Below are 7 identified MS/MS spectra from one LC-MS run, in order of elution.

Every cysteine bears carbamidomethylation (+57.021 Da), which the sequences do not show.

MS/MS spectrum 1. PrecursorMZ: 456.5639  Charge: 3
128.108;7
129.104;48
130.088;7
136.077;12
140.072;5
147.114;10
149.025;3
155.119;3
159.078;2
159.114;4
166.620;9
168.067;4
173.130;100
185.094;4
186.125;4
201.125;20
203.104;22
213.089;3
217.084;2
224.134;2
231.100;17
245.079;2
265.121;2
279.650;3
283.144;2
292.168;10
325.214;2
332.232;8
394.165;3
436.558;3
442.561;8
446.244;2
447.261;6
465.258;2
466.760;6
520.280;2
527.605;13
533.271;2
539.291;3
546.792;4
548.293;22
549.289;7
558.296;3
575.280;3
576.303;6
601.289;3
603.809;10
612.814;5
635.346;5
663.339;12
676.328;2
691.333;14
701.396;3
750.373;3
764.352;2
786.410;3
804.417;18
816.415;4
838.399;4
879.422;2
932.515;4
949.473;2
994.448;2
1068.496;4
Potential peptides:
1. [Acetyl]-TEYKIDEDGKK (0.99)
PTMs: acetylation on the N-terminus
Taxon: Homo sapiens
Peaks accounted for:
y1-H2O	129.10
y1-NH3	130.09
immonium Y	136.08
y1	147.11
y3^2	166.62
y4^2	224.13
y5-H2O^2	279.65
y3	332.23
y4	447.26
y8^2	466.76
int(YKID)	520.28
y9-H2O^2	539.29
y9^2	548.29
y5-H2O	558.30
y5	576.30
y10-H2O^2	603.81
y10^2	612.81
y6	691.33
y7-H2O	786.41
y7	804.42
y8	932.52

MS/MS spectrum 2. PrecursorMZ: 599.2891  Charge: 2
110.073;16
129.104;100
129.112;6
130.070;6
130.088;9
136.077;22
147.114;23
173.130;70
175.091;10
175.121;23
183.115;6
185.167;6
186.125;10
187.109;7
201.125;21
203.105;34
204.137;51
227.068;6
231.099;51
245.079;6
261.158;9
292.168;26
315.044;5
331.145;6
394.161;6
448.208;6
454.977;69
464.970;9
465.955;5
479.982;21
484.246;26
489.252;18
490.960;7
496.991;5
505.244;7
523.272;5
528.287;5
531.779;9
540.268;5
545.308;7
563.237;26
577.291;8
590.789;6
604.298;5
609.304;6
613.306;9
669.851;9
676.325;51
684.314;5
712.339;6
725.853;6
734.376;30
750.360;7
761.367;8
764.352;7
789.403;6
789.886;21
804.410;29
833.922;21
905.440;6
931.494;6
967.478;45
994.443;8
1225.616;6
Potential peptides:
1. TEYKIDEDGK (0.99)
PTMs: none
Taxon: Homo sapiens
Peaks accounted for:
y1-H2O	129.10
y1-NH3	130.09
immonium Y	136.08
y1	147.11
y2-H2O	186.13
y2-NH3	187.11
a2	203.11
y2	204.14
b2	231.10
b3	394.16
y4	448.21
y8^2	484.25
y5	563.24
y6	676.33
b6	750.36
y7	804.41
y8	967.48
b8	994.44

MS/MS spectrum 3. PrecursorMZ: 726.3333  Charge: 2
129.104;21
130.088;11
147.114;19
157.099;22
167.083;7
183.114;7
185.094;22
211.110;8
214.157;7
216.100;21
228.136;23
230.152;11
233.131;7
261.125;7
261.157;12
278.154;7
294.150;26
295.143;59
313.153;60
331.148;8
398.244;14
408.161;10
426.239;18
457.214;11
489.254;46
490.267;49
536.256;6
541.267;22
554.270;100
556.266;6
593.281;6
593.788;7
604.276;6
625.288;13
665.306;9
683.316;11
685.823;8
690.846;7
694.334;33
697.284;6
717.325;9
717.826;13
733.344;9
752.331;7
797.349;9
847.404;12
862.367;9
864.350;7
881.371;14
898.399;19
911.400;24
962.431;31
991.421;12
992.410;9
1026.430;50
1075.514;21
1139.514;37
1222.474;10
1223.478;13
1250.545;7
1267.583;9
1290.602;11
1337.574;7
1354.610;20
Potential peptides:
1. PSQIDNNEPYM[Oxidation]K (0.99)
PTMs: oxidation on M11
Taxon: Homo sapiens
Peaks accounted for:
y1-H2O	129.10
y1-NH3	130.09
y1	147.11
a2	157.10
b2-H2O	167.08
b2	185.09
int(SQ)	216.10
y2-CH4SO	230.15
int(PY-CO)	233.13
int(PY)	261.13
y2	294.15
b3-H2O	295.14
b3	313.15
a4	398.24
int(PYM[Oxidation])	408.16
b4	426.24
y3	457.21
y4-CH4SO	490.27
y4-H2O	536.26
b5	541.27
y4	554.27
y10-H2O^2	625.29
y5-H2O	665.31
y5	683.32
prec-CH4SO^2	694.33
prec-H2O^2	717.33
prec-NH3^2	717.83
b7-NH3	752.33
y7-CH4SO	847.40
b8-NH3	881.37
b8	898.40
y7	911.40
y8-CH4SO	962.43
y8	1026.43
y9-CH4SO	1075.51
y9	1139.51
y10-NH3	1250.55
y10	1267.58
y11-CH4SO	1290.60
y11-NH3	1337.57
y11	1354.61

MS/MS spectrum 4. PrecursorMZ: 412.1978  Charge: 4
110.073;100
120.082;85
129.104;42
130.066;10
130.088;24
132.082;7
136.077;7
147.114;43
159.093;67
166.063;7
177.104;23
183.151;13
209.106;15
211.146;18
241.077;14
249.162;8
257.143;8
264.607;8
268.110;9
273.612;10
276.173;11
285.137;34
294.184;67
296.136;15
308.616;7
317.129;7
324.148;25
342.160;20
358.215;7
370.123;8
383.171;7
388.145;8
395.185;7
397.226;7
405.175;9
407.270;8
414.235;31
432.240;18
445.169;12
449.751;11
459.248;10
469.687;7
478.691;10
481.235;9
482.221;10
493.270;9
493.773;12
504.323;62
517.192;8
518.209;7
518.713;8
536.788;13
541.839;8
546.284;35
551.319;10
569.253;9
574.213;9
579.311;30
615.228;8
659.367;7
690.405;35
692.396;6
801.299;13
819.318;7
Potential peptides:
1. FHCESSAHWPIFK (0.99)
PTMs: only the fixed ones
Taxon: Homo sapiens
Peaks accounted for:
immonium H	110.07
immonium F	120.08
y1-H2O	129.10
y1-NH3	130.09
y1	147.11
immonium W	159.09
int(PI-CO)	183.15
int(AH)	209.11
int(PI)	211.15
a2	257.14
y2-H2O	276.17
b2	285.14
y2	294.18
int(SAH)	296.14
int(HW)	324.15
int(PIF)	358.22
int(SSAH)	383.17
int(AHW)	395.19
int(WPI)	397.23
y3	407.27
y6^2	414.24
b3	445.17
y7^2	449.75
b8-H2O^2	469.69
b8^2	478.69
int(SAHW)	482.22
y8^2	493.27
y8^2 isotope	493.77
y4	504.32
y9^2	536.79
b4	574.21
y5	690.41
b7-H2O	801.30
b7	819.32

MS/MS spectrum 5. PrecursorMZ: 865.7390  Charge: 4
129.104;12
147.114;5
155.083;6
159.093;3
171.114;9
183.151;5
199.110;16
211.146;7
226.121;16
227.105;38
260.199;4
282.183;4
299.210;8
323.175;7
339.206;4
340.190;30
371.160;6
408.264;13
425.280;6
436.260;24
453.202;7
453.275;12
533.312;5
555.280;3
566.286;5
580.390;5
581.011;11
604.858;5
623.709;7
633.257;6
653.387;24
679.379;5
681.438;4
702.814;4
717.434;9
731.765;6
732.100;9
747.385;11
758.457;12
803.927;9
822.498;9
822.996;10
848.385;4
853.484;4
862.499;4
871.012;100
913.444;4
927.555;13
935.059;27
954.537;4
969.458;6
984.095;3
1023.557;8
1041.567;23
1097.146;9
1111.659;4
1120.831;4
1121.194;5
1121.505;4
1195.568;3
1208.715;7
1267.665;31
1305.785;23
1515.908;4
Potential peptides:
1. KGIPLATGDTSPEPELLPGAPLPPPKEVINGNIK (0.90)
PTMs: none
Taxon: Homo sapiens
Peaks accounted for:
y1-H2O	129.10
y1	147.11
int(PG)	155.08
int(GI)	171.11
int(IP-CO)	183.15
int(PE-CO)	199.11
int(IP)	211.15
int(PGA)	226.12
int(PE)	227.11
y2	260.20
b3-NH3	282.18
b3	299.21
int(PGAP)	323.18
int(LPGA)	339.21
int(PEL)	340.19
int(PGAPL)	436.26
int(PEPE)	453.20
int(PELL)	453.28
int(PGAPLP)	533.31
int(PLATGD)	555.28
int(PEPEL)	566.29
b6	580.39
y17^3	581.01
y11^2	604.86
y12^2	653.39
b7	681.44
y21^3	731.77
y21^3 isotope	732.10
b15^2	747.39
y14^2	758.46
b16^2	803.93
b9	853.48
y17-NH3^2	862.50
y17^2	871.01
y18^2	927.56
b10	954.54
y19^2	984.10
b11-H2O	1023.56
b11	1041.57
y21^2	1097.15
y10	1111.66
y11	1208.72
b13	1267.67
y14	1515.91

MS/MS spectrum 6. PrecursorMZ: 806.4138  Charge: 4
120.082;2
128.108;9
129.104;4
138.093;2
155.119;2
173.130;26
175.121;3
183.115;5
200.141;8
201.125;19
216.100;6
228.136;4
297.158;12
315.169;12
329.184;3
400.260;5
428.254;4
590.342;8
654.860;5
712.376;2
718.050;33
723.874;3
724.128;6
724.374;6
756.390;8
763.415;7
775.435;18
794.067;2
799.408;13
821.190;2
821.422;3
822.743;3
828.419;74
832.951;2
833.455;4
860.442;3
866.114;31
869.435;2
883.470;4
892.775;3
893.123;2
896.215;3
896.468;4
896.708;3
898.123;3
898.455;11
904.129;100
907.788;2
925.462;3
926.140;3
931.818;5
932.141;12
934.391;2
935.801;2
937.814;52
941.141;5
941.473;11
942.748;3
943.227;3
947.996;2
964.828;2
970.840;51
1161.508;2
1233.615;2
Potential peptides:
1. [Carbamyl]-IRVTNLSEDTRETDLQELFRPFGSISR (0.90)
PTMs: carbamylation on the N-terminus
Taxon: Homo sapiens
Peaks accounted for:
immonium F	120.08
a1	129.10
int(VT-CO)	173.13
y1	175.12
int(VT-H2O)	183.12
int(NL-CO)	200.14
int(VT)	201.13
int(TN)	216.10
int(NL)	228.14
int(VTN-H2O)	297.16
int(VTN)	315.17
int(TNL)	329.18
int(VTNL)	428.25
y10^2	590.34
y11^2	654.86
y18^3	718.05
y19^3	756.39
y7	763.42
y13^2	775.44
y20^3	799.41
y21^3	828.42
y14^2	832.95
y14^2 isotope	833.46
y22^3	866.11
y15^2	883.47
y23^3	904.13
y24^3	937.81
y16^2	948.00
y25^3	970.84
y21-NH3^2	1233.62

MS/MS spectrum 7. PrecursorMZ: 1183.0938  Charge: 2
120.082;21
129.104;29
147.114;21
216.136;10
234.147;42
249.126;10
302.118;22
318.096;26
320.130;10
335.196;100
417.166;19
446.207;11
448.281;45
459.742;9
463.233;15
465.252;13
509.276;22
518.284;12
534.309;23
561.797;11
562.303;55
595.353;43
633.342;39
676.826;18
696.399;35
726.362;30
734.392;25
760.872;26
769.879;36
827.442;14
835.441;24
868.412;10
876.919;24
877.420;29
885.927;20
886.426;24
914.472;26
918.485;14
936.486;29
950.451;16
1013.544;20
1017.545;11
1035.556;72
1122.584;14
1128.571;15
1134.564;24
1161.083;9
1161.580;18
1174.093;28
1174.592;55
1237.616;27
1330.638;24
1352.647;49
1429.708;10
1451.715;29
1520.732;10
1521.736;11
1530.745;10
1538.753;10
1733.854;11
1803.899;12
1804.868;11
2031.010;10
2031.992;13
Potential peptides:
1. PPGPNVATTTVSDDVSMTFITSK (0.99)
PTMs: none
Taxon: Homo sapiens
Peaks accounted for:
immonium F	120.08
y1-H2O	129.10
y1	147.11
y2-H2O	216.14
y2	234.15
int(TF)	249.13
int(SMT-H2O)	302.12
int(SDD)	318.10
int(SMT)	320.13
y3	335.20
int(VSDD)	417.17
b5-NH3	446.21
y4	448.28
b5	463.23
int(PGPNV)	465.25
a6	534.31
b6	562.30
y5	595.35
b7	633.34
y6	696.40
b8	734.39
y7	827.44
b9	835.44
y8	914.47
b10-H2O	918.49
b10	936.49
y9	1013.54
b11-H2O	1017.55
b11	1035.56
b12	1122.58
y10	1128.57
y22^2	1134.56
prec-H2O^2	1174.09
prec-NH3^2	1174.59
b13	1237.62
y12	1330.64
b14	1352.65
y13	1429.71
b15	1451.72
b16-H2O	1520.73
b16-NH3	1521.74
y14	1530.75
b16	1538.75
y17	1803.90
b20	2031.01

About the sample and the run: This sample is of Homo sapiens origin. The method of fragmentation was HCD.